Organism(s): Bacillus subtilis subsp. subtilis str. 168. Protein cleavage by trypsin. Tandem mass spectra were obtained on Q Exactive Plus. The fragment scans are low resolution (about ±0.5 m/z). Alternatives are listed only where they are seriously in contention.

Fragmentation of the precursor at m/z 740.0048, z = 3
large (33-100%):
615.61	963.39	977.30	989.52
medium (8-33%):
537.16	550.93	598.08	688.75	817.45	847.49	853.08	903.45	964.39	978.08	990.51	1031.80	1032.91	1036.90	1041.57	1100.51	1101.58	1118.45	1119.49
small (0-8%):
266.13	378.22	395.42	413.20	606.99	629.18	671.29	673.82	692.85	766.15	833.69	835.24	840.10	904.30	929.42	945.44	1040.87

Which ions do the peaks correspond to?
y_8 989.52
y_9 1118.45
y_15^2 853.08
y_16^2 903.45
y_17^2 977.30
y_18^2 1040.87
b_2 266.13
b_3 413.20
b_9 963.39
b_10 1100.51
b_11^2 615.61
b_14^2 766.15
b_15^2 847.49
b_18^2 1036.90
y_5-NH3 671.29
b_9-H2O 945.44
b_10^2 or y_9-H2O^2 550.93
y_6-H2O or b_7-H2O 817.45
b_9 13C 964.39
y_8 13C 990.51
b_10 13C 1101.58
y_9 13C 1119.49

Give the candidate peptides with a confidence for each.
HQFTYASAGHEPGFYYSQK [0.99]

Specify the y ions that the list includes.
y8, y9, y15, y16, y17 and y18.

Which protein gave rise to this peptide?
Phosphoserine phosphatase RsbU (rsbU, P40399), residues 216 to 234.

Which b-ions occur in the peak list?
b2, b3, b9, b10, b11, b14, b15 and b18.

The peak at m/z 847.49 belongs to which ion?
The ion b_15^2 accounts for m/z 847.49: the first 15 residues (HQFTYASAGHEPGFY), charge 2+.